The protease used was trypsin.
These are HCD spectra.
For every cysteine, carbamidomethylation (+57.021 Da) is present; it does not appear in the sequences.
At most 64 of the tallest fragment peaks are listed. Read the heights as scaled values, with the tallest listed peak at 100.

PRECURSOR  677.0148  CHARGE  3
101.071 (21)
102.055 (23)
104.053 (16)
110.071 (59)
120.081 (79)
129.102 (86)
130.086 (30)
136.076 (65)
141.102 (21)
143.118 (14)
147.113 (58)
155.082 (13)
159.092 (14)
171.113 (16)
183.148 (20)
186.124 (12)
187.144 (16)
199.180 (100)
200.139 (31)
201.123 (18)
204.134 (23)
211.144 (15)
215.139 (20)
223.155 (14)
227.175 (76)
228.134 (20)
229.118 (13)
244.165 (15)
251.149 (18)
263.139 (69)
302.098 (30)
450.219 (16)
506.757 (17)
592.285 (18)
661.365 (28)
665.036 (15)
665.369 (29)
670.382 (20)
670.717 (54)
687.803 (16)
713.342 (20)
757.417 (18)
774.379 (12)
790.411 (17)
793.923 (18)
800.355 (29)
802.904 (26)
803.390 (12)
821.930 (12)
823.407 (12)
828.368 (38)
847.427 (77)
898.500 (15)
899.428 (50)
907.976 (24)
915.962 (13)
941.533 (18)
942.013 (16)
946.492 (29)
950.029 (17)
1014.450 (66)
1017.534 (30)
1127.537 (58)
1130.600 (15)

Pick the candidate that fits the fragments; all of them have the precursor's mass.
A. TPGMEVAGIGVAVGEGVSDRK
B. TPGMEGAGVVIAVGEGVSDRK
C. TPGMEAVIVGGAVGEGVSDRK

The peptide is TPGMEGAGVVIAVGEGVSDRK (B). Matched b and y ions per candidate: 9 for A, 12 for B and 9 for C.

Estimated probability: 99%
Annotated peaks: 147.113 = y1 | 661.365 = y6 | 790.411 = y7 | 847.427 = y8 | 946.492 = y9 | 1017.534 = y10 | 1130.600 = y11 | 757.417 = y16^2 | 821.930 = y17^2 | 915.962 = y19^2 | 800.355 = b9 | 899.428 = b10 | 129.102 = y1-H2O | 130.086 = y1-NH3 | 171.113 = a2 | 228.134 = a3 | 102.055 = immonium E | 104.053 = immonium M